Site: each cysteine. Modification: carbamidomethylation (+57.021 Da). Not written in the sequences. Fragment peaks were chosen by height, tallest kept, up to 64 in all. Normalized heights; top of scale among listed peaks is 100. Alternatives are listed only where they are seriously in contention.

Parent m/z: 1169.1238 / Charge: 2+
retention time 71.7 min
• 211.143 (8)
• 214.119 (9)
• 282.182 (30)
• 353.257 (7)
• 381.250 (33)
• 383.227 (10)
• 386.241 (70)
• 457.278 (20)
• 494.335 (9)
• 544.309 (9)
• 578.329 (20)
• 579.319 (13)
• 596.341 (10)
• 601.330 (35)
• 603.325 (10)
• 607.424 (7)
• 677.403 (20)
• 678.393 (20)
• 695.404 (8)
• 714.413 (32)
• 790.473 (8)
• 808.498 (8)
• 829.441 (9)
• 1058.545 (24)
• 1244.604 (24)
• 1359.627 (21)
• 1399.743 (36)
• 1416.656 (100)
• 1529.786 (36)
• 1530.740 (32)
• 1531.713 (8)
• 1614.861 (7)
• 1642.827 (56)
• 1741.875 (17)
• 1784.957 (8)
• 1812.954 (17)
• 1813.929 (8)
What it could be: {"VNTPIAVLLGDGESAADIGSAPAAK": "99%"}
PTMs: none | Explained intensity: 80% | Bonds covered: 15 of 24 | Organism: Brucella abortus
Marked peaks: y4 (386.241), y5 +A (457.278), y6 +S (544.309), y7 +G (601.330), y8 +I (714.413), y9 +D (829.441), y12 +SAA (1058.545), y14 +GE (1244.604), y15 +D (1359.627), y16 +G (1416.656), y18 +LL (1642.827), y19 +V (1741.875), y20 +A (1812.954), b2 +VN (214.119), b6 (596.341), b7 +V (695.404), b8 +L (808.498), b6-H2O (578.329), b6-NH3 (579.319), b7-H2O (677.403), b7-NH3 (678.393), b8-H2O (790.473), PI internal (211.143), PIA internal (282.182), PIAV internal (381.250), TPIA internal (383.227), PIAVL internal (494.335)

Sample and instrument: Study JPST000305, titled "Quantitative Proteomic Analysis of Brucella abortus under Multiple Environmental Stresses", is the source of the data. Biological source: Brucella abortus. The sample: strain: 104-M; material: cells. Protein digestion was performed with trypsin. Recorded on Q Exactive.